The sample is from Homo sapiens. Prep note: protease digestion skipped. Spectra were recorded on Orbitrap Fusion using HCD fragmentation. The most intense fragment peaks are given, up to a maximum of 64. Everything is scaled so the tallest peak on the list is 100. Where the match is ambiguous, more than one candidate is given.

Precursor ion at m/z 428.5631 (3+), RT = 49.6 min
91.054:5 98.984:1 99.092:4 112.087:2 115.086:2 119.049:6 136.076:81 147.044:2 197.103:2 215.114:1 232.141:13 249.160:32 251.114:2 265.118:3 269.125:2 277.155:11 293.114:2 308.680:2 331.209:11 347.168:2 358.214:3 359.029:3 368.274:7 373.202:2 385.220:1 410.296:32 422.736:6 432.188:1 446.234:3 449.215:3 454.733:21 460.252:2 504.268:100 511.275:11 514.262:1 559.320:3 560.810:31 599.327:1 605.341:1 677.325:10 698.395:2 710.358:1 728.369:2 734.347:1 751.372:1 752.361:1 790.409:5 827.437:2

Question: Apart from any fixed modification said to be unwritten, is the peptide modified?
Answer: None to report.

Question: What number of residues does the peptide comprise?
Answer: Peptide length = 10 residues.

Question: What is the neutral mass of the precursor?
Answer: Subtract 1.00728 from the m/z and multiply the result by 3: 1282.667 Da.

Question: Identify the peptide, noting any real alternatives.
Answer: YLYERIDGRV (99%)

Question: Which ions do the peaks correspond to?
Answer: 331.209 -> y3+, 446.234 -> y4+, 559.320 -> y5+, 358.214 -> y6++, 422.736 -> y7++, 504.268 -> y8++, 560.810 -> y9++, 277.155 -> b2+, 698.395 -> y6-NH3+, 827.437 -> y7-NH3+, 249.160 -> a2+, 265.118 -> internal YE-CO, 293.114 -> internal YE, 385.220 -> internal RID, 449.215 -> internal YER, 514.262 -> internal ERID, 112.087 -> Imm-R-NH3, 136.076 -> Imm-Y

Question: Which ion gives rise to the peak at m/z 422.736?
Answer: m/z 422.736 is labelled y7++, which refers to the last 7 residues (ERIDGRV), charge 2+.

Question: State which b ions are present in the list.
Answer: b2.

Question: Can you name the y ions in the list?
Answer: y3, y4, y5, y6, y7, y8 and y9.

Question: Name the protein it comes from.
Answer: Chromodomain-helicase-DNA-binding protein 8 (CHD8, Q9HCK8), residues 1174 to 1183 (not unique: other genes encoding it, 1).